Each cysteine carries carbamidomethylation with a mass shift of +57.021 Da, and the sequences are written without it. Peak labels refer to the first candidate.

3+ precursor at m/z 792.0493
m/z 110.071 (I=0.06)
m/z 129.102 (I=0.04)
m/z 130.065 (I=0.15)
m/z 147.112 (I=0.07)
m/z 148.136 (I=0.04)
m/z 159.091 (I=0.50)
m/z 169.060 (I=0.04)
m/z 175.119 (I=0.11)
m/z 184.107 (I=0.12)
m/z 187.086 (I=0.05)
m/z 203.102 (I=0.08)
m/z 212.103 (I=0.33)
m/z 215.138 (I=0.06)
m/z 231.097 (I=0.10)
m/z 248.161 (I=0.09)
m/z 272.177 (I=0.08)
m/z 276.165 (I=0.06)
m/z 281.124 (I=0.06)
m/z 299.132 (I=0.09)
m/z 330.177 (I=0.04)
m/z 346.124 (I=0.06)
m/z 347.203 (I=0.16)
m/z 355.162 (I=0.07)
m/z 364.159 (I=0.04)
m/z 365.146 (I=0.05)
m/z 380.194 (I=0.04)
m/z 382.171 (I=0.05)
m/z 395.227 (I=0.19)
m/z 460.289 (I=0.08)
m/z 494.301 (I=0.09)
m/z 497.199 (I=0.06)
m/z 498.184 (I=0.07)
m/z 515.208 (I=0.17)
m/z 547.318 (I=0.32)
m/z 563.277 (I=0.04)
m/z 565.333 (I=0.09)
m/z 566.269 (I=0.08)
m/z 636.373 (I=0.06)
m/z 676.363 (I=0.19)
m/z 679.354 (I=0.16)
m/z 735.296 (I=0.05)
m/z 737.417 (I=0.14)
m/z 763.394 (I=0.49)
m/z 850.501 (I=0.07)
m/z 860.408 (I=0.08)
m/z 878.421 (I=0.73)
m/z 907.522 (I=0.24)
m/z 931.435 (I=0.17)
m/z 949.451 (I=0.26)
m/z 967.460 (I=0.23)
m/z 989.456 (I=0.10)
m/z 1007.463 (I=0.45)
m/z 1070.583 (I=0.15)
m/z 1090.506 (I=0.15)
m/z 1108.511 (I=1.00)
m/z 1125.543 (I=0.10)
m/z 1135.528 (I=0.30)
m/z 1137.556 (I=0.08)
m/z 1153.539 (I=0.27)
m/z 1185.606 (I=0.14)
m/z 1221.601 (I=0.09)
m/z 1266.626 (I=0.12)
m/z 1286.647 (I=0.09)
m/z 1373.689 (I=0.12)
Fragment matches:
- 175.119: y1
- 276.165: y2
- 347.203: y3
- 460.289: y4
- 547.318: y5
- 676.363: y6
- 763.394: y7
- 878.421: y8
- 1007.463: y9
- 1108.511: y10
- 1221.601: y11
- 566.269: b4
- 679.354: b5
- 967.460: b8
- 1153.539: b9
- 1266.626: b10
- 330.177: y3-NH3
- 860.408: y8-H2O
- 989.456: y9-H2O
- 1090.506: y10-H2O
- 949.451: b8-H2O
- 1135.528: b9-H2O
- 272.177: a2
- 1125.543: a9
- 203.102: int TE-CO
- 215.138: int IT
- 231.097: int TE
- 346.124: int TED
- 380.194: int LEH
- 110.071: Imm-H
- 159.091: Imm-W
Best hit: WLEHLNSSWITEDSESIATR (99%)
Modifications: none | Formula: C104H156N28O36 | Calculated mass: 2373.1237 Da | Error: +1.0 ppm | Matched intensity: 66% | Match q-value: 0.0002 | Measured neutral mass: 2373.126 Da

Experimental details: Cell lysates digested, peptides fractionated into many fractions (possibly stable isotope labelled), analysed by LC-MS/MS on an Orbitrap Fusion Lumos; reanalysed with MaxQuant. Cleavage enzyme: trypsin. The instrument was Orbitrap Fusion Lumos.